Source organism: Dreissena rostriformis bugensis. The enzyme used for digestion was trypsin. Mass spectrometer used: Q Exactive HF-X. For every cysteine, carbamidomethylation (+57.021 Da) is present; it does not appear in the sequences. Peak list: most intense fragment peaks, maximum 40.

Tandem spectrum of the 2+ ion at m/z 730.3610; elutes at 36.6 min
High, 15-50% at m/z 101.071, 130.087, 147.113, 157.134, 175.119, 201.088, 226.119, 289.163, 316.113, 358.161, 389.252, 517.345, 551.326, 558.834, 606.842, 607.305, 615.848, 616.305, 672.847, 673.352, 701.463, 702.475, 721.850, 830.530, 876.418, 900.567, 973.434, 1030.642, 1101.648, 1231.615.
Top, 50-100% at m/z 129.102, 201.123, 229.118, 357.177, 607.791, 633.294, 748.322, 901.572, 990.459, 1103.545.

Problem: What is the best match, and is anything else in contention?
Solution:
  DIQLNKDSQENR	99%

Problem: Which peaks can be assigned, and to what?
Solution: 101.071 immonium Q | 175.119 y1 | 201.123 a2 | 229.118 b2 | 289.163 y2 | 357.177 b3 | 607.305 y10-18^2+ | 607.791 y10-17^2+ | 616.305 y10^2+ | 633.294 y5 | 672.847 y11^2+ | 673.352 y11^2+ M+1 | 721.850 precursor-17^2+ | 748.322 y6 | 876.418 y7 | 973.434 y8-17 | 990.459 y8 | 1103.545 y9
Probably mixed in: LDEAEAQALKGGKK (2+, m/z 729.40): 147.113 y1 | 358.161 b3 | 389.252 y4 | 517.345 y5 | 701.463 y7 | 900.567 y9